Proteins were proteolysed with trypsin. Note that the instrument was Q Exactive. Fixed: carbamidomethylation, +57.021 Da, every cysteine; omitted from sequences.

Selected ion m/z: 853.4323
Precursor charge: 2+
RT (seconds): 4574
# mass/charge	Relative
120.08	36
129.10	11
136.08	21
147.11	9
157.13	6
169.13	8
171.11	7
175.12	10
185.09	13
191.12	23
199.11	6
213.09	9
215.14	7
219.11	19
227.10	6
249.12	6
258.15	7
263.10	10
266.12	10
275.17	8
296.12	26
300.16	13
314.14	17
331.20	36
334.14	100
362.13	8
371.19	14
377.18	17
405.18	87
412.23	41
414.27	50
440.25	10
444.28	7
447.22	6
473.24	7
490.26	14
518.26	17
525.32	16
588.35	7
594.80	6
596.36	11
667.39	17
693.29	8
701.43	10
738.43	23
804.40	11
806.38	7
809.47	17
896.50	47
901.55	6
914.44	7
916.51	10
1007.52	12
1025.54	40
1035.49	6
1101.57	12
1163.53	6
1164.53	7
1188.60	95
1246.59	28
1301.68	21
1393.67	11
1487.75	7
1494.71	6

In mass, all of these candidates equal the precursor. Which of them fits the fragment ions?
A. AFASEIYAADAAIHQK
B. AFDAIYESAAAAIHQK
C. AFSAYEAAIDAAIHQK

It's B: AFDAIYESAAAAIHQK.

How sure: near certain
Fragment ions: 147.11 y1, 275.17 y2, 412.23 y3, 525.32 y4, 596.36 y5, 667.39 y6, 738.43 y7, 809.47 y8, 896.50 y9, 1025.54 y10, 1188.60 y11, 594.80 y11^2, 1301.68 y12, 1487.75 y14, 219.11 b2, 334.14 b3, 405.18 b4, 518.26 b5, 129.10 y1-H2O, 258.15 y2-NH3, 1007.52 y10-H2O, 1163.53 b12-H2O, 191.12 a2, 377.18 a4, 490.26 a5, 263.10 int FD, 266.12 int HQ, 300.16 int DAI, 120.08 imm. F, 136.08 imm. Y, 1164.53 b12-H2O isotope